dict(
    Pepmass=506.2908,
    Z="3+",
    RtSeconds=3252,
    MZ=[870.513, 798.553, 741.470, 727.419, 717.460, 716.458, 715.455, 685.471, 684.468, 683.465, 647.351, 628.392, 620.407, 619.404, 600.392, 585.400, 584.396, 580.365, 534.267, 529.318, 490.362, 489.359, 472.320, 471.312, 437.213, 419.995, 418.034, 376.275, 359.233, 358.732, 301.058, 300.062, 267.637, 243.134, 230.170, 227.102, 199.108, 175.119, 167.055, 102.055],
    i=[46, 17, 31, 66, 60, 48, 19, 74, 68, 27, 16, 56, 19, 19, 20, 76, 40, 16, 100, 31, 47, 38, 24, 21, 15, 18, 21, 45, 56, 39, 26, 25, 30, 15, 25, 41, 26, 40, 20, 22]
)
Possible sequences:
#1 [+229.1629]-LEGVLEIPFDR (confidence 0.99)
Molecular formula: C67[13C]4H114N15[15N]O20; Monoisotopic mass: 1515.8500 Da; Precursor mass error: +0.4 ppm; Intensity explained: 30%
Peak annotations:
m/z 102.055: imm. E
m/z 175.119: y1
m/z 230.170: cleaved tag
m/z 267.637: y4^2
m/z 437.213: y3
m/z 529.318: b3
m/z 534.267: y4
m/z 600.392: a4
m/z 628.392: b4
m/z 647.351: y5
m/z 741.470: b5
m/z 870.513: b6

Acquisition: Sample origin: Oceanidesulfovibrio marinus. Recorded for this sample: run type: fraction series; strain: CS1; material: cells. Peptides were generated by digestion with trypsin. MS instrument: Q Exactive Plus | fragmentation: HCD.